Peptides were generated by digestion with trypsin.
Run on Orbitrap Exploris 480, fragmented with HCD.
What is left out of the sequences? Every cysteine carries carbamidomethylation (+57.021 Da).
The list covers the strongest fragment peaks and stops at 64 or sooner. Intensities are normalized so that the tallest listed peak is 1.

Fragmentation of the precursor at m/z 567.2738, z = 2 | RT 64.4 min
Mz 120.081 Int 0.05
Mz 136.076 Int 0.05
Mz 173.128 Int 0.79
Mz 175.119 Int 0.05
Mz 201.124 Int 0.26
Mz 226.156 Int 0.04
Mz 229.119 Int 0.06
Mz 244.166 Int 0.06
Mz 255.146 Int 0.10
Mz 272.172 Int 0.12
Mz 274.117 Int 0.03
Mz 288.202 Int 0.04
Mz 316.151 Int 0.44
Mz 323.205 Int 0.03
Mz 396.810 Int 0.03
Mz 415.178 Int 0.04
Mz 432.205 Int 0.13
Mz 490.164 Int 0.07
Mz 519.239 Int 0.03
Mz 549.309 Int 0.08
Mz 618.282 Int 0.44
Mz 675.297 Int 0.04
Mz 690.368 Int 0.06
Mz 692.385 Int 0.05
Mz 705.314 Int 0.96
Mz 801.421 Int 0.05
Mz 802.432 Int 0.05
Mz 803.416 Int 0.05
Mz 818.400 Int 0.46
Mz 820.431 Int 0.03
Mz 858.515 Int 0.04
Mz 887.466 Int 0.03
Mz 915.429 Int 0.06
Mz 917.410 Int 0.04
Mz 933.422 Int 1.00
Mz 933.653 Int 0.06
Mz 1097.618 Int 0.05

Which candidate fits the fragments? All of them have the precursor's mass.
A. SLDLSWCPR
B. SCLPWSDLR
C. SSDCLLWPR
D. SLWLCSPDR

Answer: A

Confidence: 0.99
Annotation: 173.128 a2, 175.119 y1, 201.124 b2, 229.119 LD internal, 255.146 y2-NH3, 272.172 y2, 274.117 SW internal, 316.151 b3, 415.178 y3-NH3, 432.205 y3, 618.282 y4, 705.314 y5, 818.400 y6, 933.422 y7